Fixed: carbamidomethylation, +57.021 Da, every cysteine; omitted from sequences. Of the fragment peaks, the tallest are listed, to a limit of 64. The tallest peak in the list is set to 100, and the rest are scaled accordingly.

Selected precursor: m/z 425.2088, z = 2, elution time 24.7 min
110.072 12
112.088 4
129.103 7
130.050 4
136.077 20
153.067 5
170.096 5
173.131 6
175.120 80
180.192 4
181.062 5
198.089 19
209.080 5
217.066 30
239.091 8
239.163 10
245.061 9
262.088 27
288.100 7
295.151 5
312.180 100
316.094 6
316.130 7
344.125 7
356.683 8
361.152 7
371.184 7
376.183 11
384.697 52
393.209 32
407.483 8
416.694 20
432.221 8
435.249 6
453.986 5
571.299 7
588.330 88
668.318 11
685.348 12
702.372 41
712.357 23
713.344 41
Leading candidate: M[Oxidation]NYIHR
Conf.: high, 95%
Chemical formula: C36H56N12O10S; Calculated monoisotopic mass: 848.3963 Da; Intensity explained: 62%; Bonds covered: 4 of 5; Observed mass: 848.403 Da; Residues the ladder does not order: Y3-I4
Labelled peaks:
110.072	imm H
112.088	imm R-NH3
136.077	imm Y
175.120	y1
198.089	b2-CH4SO
245.061	b2-NH3
262.088	b2
295.151	y2-NH3
312.180	y2
361.152	b3-CH4SO
393.209	precursor-CH4SO²⁺
416.694	precursor-NH3²⁺
571.299	y4-NH3
588.330	y4
685.348	y5-NH3
702.372	y5

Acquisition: The specimen is from Homo sapiens. Proteins were proteolysed with trypsin. Fragmentation mode: HCD.